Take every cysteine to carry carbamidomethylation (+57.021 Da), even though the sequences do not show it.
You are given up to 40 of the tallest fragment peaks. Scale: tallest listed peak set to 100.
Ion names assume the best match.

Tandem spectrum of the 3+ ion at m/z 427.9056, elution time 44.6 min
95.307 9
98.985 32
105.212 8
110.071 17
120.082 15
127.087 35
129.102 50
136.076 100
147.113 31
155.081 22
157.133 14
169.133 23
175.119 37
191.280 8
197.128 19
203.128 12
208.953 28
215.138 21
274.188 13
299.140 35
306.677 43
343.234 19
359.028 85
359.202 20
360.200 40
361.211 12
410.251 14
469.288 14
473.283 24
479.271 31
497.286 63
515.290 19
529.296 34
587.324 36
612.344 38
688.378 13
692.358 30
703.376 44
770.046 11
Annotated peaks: 497.286 -> b5, 360.200 -> y3, 175.119 -> y1, 587.324 -> y5, 479.271 -> b5-H2O, 473.283 -> y4, 410.251 -> b4, 469.288 -> a5, 688.378 -> y6
Likeliest peptide: RVPGSPTNLANR
Reliability: 99%
Chemical formula: C53H92N20O17; Mass error: +0.0 ppm; Explained intensity: 24%; From protein: Basement membrane-specific heparan sulfate proteoglycan core protein (HSPG2, P98160); Residues: 3708-3719

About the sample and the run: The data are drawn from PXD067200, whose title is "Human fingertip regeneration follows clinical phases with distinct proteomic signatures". Species: Homo sapiens. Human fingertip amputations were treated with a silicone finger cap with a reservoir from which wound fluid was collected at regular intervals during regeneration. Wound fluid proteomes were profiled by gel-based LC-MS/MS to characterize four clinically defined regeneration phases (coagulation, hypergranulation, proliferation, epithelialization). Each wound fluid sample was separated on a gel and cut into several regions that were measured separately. Sample conditions: material: wound fluid; clinical group: fingertip amputation wound; treatment: silicone finger cap. The protease used was trypsin. Mass spectrometer used: Q Exactive HF.